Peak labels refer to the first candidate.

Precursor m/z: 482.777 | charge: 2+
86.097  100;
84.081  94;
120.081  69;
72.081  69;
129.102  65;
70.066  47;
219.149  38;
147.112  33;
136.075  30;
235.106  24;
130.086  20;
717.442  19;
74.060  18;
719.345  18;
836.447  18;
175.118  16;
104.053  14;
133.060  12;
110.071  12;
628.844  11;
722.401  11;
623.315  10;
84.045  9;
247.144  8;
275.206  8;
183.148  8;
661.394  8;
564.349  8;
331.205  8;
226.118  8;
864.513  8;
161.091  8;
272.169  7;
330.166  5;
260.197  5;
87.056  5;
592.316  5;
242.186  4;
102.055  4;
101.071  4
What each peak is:
147.112 y1 +K
260.197 y2 +L
722.401 y6
836.447 y7 +N
129.102 y1-H2O
130.086 y1-NH3
242.186 y2-H2O
226.118 b2-NH3
84.081 imm K-NH3
86.097 imm L/I
87.056 imm N
120.081 imm F
Proposed sequence: KNFDSLLK (99%)
Mods: none | Explained intensity: 50% | Backbone bonds with an ion: 4 of 7 | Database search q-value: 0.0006 | From protein: Repressible alkaline phosphatase (PHO8, P11491) | Taxon: Saccharomyces cerevisiae | Measured neutral mass: 963.539 Da | Residues whose order the peaks leave open: F3-L6

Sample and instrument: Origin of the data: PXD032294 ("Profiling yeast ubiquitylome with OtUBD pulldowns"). Biological source: Saccharomyces cerevisiae. Sample conditions: material: whole cell lysate, affinity pulldown eluate; medium: YPD; time: mid-exponential phase. The peptides come from proteins digested with trypsin. Instrument of acquisition: Q Exactive.